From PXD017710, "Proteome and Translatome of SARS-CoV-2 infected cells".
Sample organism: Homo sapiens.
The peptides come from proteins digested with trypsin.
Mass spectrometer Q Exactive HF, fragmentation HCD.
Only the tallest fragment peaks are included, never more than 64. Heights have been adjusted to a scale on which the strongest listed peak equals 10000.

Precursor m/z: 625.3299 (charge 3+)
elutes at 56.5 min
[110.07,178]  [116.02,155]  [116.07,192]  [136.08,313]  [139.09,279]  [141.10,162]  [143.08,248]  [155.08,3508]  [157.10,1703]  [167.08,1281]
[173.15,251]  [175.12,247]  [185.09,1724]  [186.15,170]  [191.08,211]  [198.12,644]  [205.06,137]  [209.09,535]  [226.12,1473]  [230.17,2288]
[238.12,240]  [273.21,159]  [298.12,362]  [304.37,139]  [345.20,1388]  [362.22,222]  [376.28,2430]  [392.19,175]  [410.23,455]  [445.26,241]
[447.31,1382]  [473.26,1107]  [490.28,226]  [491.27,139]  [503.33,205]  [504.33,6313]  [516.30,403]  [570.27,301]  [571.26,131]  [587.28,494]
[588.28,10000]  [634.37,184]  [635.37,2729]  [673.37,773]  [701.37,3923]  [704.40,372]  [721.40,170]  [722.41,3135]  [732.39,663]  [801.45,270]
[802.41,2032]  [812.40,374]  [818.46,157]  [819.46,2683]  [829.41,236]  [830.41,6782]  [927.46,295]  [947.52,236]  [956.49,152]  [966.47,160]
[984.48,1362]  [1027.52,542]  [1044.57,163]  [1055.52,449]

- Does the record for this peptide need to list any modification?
  Reportable modification: yes; a TMT 6/10/11-plex tag on the N-terminus and a TMT 6/10/11-plex tag on K14.

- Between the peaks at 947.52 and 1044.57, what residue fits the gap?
  A residue mass of 97.05, that of proline (P), matches the observed gap of 97.05.

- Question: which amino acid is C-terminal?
  The residue is lysine (K).

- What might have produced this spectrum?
  - [TMT6plex]-DQDLEPGAPSMGAK[TMT6plex] (0.99)

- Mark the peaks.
    588.28 b3
  830.41 b5
  504.33 y3
  701.37 b4
  155.08 internal-PG
  722.41 y5
  635.37 y4
  819.46 y6
  376.28 y1
  230.17 tag ion
  802.41 a5
  185.09 internal-PS
  157.10 internal-PS-28
  226.12 internal-PGA
  345.20 b1
  447.31 y2
  984.48 b7
  167.08 internal-PS-18
  473.26 b2
  673.37 a4
  1027.52 a8
  410.23 y6^2
  1055.52 b8
  812.40 b5-18
  704.40 y5-18
  570.27 b3-18
  927.46 b6
  801.45 y6-18
  445.26 a2
  947.52 y8
  1044.57 y9
  966.47 b7-18
  956.49 a7
  571.26 b3-17